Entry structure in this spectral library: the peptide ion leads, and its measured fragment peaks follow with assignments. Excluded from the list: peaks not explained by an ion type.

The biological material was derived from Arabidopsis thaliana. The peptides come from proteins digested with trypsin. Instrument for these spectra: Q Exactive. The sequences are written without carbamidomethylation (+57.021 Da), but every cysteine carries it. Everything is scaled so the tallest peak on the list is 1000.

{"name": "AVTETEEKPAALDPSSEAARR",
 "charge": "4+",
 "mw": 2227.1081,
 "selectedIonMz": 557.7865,
 "mz": [437.233,447.570,468.250,490.264,494.745,533.280,586.808,609.978,622.327,652.999,670.850,734.898,799.423,856.436,863.947,873.458,914.468],
 "abundance": [772,51,76,51,42,24,114,309,128,123,1000,151,172,60,89,200,207],
 "ion": ["y8++","y13+++","PAALD internal","y14+++","y9++","y15+++","y11++","y17+++","y12++","y18+++","y13++","y14++","y15++","y8-NH3","y16++","y8","y17++"]}
Probability correct: 0.99